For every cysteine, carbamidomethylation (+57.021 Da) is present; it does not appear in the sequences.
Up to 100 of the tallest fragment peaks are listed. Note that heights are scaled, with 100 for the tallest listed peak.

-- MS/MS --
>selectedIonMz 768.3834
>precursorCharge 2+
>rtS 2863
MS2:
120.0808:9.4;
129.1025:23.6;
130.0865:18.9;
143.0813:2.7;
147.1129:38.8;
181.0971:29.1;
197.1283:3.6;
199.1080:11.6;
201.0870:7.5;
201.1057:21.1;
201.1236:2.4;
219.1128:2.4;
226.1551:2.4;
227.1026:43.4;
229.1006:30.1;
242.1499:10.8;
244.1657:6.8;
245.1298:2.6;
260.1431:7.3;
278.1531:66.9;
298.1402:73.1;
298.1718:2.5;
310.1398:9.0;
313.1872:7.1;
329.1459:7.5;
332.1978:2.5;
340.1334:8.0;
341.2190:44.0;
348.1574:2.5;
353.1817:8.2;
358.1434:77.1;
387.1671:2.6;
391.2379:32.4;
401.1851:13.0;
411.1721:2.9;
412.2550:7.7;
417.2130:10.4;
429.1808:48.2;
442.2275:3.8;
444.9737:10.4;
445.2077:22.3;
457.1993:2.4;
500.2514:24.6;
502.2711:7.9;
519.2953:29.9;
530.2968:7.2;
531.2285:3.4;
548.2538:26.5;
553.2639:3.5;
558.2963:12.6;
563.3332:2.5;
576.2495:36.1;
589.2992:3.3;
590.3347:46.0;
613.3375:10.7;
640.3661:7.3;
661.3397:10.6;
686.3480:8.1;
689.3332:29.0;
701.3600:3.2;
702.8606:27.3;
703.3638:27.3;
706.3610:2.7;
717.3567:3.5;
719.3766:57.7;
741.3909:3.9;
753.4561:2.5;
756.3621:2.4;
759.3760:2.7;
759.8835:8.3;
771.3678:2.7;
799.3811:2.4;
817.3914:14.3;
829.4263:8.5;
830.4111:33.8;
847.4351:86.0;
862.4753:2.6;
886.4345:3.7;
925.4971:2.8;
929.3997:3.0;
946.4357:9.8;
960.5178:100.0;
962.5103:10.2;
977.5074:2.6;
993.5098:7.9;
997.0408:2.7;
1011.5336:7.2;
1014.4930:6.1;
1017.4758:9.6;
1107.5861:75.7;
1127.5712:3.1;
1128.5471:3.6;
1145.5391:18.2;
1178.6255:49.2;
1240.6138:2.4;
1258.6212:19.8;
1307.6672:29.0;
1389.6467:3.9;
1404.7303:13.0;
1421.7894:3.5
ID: MPEAFLQEAQIMK
Conf.: 0.99
Not ruled out: none close
Mods: none
Molecular formula: C68H110N16O20S2
Calculated mass: 1534.7524 Da
Protein match: Tyrosine-protein kinase Yes (YES1, P07947)
Species: Homo sapiens
Order not shown by the fragments: none
Ions assigned: 147.1129 y1, 278.1531 y2, 391.2379 y3, 519.2953 y4, 590.3347 y5, 719.3766 y6, 847.4351 y7, 960.5178 y8, 1107.5861 y9, 1178.6255 y10, 1307.6672 y11, 1404.7303 y12, 702.8606 y12^2, 229.1006 b2, 358.1434 b3, 429.1808 b4, 576.2495 b5, 689.3332 b6, 817.3914 b7, 946.4357 b8, 1017.4758 b9, 1145.5391 b10, 1258.6212 b11, 1389.6467 b12, 129.1025 y1-H2O, 130.0865 y1-NH3, 260.1431 y2-H2O, 502.2711 y4-NH3, 701.3600 y6-H2O, 829.4263 y7-H2O, 830.4111 y7-NH3, 340.1334 b3-H2O, 411.1721 b4-H2O, 799.3811 b7-H2O, 929.3997 b8-NH3, 1240.6138 b11-H2O, 201.1057 a2, 401.1851 a4, 548.2538 a5, 661.3397 a6, 759.3760 precursor-H2O^2, 199.1080 internal-PE-CO, 201.0870 internal-EA, 219.1128 internal-AF, 227.1026 internal-PE, 242.1499 internal-LQ, 245.1298 internal-IM, 298.1402 internal-PEA, 313.1872 internal-AQI, 329.1459 internal-QEA, 332.1978 internal-AFL, 348.1574 internal-EAF, 442.2275 internal-LQEA, 445.2077 internal-PEAF, 558.2963 internal-PEAFL, 686.3480 internal-PEAFLQ, 120.0808 immonium F, 703.3638 y12^2 13C

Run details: The specimen is from Homo sapiens. Peptide fragmentation: HCD.